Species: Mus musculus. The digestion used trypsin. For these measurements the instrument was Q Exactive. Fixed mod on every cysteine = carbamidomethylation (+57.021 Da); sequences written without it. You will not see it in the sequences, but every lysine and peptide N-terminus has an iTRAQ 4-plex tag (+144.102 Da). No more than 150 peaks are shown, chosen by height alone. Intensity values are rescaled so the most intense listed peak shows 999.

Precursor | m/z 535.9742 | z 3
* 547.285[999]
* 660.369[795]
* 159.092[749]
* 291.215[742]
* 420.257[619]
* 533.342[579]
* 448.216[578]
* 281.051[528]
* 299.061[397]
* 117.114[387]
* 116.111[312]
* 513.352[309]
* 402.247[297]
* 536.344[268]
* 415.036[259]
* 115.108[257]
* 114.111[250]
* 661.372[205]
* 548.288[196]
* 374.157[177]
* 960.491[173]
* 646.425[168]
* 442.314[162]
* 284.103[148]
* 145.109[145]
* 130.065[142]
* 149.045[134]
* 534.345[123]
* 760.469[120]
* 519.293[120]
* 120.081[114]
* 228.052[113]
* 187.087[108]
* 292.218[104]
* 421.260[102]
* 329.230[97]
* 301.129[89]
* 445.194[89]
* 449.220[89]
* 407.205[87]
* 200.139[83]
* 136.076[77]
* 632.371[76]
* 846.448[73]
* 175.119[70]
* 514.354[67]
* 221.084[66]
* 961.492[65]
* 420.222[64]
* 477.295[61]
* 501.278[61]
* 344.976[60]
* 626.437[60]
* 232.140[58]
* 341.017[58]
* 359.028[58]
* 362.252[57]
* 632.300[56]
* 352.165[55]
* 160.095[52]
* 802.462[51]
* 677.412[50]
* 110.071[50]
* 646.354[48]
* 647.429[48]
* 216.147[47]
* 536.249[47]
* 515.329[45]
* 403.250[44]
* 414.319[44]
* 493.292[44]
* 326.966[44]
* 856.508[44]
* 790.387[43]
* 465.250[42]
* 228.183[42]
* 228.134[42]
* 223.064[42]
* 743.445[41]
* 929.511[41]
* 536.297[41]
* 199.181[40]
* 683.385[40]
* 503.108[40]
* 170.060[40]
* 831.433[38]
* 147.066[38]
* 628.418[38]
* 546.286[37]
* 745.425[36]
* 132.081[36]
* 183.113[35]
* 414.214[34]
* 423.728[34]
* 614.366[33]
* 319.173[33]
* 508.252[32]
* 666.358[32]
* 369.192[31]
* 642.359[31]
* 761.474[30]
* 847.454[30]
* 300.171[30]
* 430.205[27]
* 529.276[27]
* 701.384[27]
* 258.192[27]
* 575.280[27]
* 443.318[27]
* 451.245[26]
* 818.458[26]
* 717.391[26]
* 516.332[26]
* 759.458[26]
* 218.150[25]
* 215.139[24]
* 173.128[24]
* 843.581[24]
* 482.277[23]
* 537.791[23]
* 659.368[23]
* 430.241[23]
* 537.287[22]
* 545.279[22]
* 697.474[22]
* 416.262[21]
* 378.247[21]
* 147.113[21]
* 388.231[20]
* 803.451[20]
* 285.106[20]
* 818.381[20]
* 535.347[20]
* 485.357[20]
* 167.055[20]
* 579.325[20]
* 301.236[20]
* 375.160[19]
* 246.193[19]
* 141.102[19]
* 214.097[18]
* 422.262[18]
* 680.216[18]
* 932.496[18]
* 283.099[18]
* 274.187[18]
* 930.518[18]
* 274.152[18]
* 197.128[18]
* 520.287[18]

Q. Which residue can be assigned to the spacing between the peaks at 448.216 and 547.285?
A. The observed gap, 99.069, agrees with the residue mass of valine (V), 99.068.

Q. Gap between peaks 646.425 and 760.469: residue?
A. The residue matching the gap of 114.044 is asparagine (N), residue mass 114.043.

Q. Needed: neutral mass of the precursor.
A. Mass (neutral) 1604.901 Da, computed as (m/z − 1.00728) × 3.

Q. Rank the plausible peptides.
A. SSEVLWNLLEK [almost certain, 99%]

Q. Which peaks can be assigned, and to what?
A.
  291.215 y1
  420.257 y2
  533.342 y3
  646.425 y4
  760.469 y5
  232.140 b1
  319.173 b2
  448.216 b3
  547.285 b4
  660.369 b5
  846.448 b6
  960.491 b7
  274.187 y1-NH3
  402.247 y2-H2O
  515.329 y3-H2O
  628.418 y4-H2O
  743.445 y5-NH3
  430.205 b3-H2O
  529.276 b4-H2O
  642.359 b5-H2O
  420.222 a3
  519.293 a4
  632.371 a5
  818.458 a6
  932.496 a7
  200.139 int. NL-CO
  228.134 int. NL
  300.171 int. LW
  301.129 int. WN
  414.214 int. LWN
  159.092 immonium W
  145.109 intact tag
  114.111 tag reporter
  115.108 tag reporter
  116.111 tag reporter
  117.114 tag reporter
  160.095 immonium W 13C
  292.218 y1 13C
  403.250 y2-H2O 13C
  421.260 y2 13C
  422.262 y2 13C2
  449.220 b3 13C
  516.332 y3-H2O 13C
  534.345 y3 13C
  535.347 y3 13C2
  548.288 b4 13C
  647.429 y4 13C
  661.372 b5 13C
  761.474 y5 13C
  847.454 b6 13C
  961.492 b7 13C

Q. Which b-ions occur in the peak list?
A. b1, b2, b3, b4, b5, b6 and b7.

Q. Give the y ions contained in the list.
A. y1, y2, y3, y4 and y5.

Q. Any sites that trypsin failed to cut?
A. No, none.

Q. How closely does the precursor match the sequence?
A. The error is -0.6 ppm relative to the theoretical m/z of 535.9745.